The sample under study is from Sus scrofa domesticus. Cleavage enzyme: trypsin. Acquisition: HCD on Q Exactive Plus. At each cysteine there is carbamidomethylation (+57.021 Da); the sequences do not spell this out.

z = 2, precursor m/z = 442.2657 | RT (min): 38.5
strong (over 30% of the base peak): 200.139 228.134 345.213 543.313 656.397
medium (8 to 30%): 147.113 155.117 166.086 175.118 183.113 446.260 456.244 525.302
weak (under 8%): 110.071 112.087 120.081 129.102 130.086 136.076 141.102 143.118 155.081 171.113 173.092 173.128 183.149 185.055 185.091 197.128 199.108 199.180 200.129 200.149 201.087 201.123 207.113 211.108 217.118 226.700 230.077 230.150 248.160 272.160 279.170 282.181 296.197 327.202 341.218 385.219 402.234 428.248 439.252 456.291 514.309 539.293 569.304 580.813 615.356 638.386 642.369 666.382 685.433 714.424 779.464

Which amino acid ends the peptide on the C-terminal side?
Residue: lysine (K).

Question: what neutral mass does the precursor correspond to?
Mass (neutral) 882.517 Da, computed as (m/z − 1.00728) × 2.

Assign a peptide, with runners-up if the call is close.
NIIPTPTK (confidence 95%)

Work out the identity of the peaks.
147.113 y1
248.160 y2
345.213 y3
446.260 y4
543.313 y5
272.160 y5^2+
656.397 y6
228.134 b2
341.218 b3
129.102 y1-H2O
130.086 y1-NH3
230.150 y2-H2O
327.202 y3-H2O
428.248 y4-H2O
525.302 y5-H2O
638.386 y6-H2O
211.108 b2-NH3
200.139 a2
171.113 int(PT-CO)
199.108 int(PT)

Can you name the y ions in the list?
y1, y2, y3, y4, y5 and y6.

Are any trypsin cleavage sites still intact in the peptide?
No.

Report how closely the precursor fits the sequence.
Referenced to the computed m/z of 442.2660, the error is -0.7 ppm.

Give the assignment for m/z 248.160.
m/z 248.160 is assigned as y2, that is, the last 2 residues (TK), charge 1+.